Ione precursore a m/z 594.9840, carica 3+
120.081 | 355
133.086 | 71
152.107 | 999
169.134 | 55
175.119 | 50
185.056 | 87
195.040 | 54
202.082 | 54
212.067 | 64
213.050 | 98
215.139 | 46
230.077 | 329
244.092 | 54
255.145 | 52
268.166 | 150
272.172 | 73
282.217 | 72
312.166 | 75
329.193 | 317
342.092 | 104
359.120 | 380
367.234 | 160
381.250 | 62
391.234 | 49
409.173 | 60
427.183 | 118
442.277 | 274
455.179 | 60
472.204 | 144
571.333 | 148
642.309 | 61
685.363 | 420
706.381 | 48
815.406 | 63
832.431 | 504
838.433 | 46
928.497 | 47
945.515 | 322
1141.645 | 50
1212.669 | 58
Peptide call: DNEIVAK(+68.03)LFNELGPR (prob. 0.99)
Elemental formula: C80H127N21O25
Precursor mass error: -0.6 ppm
Intensity explained: 71%
Protein match: Large ribosomal subunit protein bL17 (rplQ, P0AG46)
Organism: Escherichia coli
Observed mass: 1781.930 Da
Residues the ladder does not order: D1-N2, N10-E11
Fragment assignments: y7 at 832.431 | y6 at 685.363 | b3 at 359.120 | immonium F at 120.081 | b2 at 230.077 | y8 at 945.515 | y3 at 329.193 | y4 at 442.277 | internal VAK(+68.03) at 367.234 | internal AK(+68.03) at 268.166 | b4 at 472.204 | b3-NH3 at 342.092 | b2-NH3 at 213.050 | y3-NH3 at 312.166 | y2 at 272.172 | b2-H2O at 212.067 | y7-NH3 at 815.406 | internal AK(+68.03)L at 381.250 | b6 at 642.309 | b4-NH3 at 455.179 | y10 at 1212.669 | a2 at 202.082 | internal NE at 244.092 | y2-NH3 at 255.145 | y1 at 175.119 | y9 at 1141.645 | y8-NH3 at 928.497 | b7 at 838.433

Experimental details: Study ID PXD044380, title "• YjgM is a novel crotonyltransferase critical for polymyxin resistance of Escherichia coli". The origin of the sample is Escherichia coli. Conditions of this sample: material: whole-cell protein; genotype: wild type; extract: crotonyl-lysine peptide enrichment. Digestion of the proteins employed trypsin. Data were collected with HCD fragmentation on Q Exactive.